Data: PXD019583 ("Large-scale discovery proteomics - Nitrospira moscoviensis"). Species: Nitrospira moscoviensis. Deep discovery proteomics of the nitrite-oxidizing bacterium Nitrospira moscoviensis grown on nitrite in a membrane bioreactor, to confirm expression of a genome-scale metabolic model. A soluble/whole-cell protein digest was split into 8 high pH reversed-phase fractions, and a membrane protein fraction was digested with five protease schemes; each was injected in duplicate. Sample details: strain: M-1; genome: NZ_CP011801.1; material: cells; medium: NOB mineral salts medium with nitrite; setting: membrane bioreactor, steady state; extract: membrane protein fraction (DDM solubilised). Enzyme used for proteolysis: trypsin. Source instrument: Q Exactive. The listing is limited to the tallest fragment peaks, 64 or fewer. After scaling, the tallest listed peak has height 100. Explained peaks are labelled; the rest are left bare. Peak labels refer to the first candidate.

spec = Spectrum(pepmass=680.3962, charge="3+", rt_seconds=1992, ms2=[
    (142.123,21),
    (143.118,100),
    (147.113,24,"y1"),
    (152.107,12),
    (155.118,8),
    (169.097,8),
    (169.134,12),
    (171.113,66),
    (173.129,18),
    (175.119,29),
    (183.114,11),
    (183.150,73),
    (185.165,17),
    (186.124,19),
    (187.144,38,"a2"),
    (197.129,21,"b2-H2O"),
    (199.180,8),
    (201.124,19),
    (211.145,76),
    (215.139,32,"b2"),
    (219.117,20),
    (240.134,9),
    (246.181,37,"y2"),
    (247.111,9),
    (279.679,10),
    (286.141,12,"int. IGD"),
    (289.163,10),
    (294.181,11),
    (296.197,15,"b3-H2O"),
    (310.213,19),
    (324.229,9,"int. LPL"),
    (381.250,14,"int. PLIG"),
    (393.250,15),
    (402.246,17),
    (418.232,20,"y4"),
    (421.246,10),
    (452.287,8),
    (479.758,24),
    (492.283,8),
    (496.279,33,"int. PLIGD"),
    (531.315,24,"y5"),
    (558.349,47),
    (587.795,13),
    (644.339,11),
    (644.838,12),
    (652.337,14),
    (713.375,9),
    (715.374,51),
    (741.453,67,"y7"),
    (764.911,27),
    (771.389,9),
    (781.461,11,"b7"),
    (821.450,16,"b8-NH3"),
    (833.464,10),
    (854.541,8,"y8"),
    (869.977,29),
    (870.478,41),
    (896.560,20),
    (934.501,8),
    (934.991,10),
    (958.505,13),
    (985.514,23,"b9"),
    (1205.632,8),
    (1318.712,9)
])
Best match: LTVVRPDGM[Oxidation]ISLPLIGDVK
Confidence in the match: very likely
Formula: C91H159N23O27S; Monoisotopic mass: 2038.1496 Da; Precursor mass error: +8.4 ppm; Cleavages seen: 9 of 18; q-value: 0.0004; Protein: Uncharacterized protein (NITMOv2_3415, A0A0K2GGR2); Residues: 74-92; Species: Nitrospira moscoviensis; Observed mass: 2038.167 Da; Residues the ladder does not order: L1-T2, V3-D7, G8-M9, I10-S11, P13-L14, G16-D17
Probable co-eluting peptide: ISFDGSIIDEKNFAVIGGR (3+, m/z 680.03): y1 175.119; b2 201.124; y3 289.163; y4 402.246; y8 833.464; y11 1205.632; y12 1318.712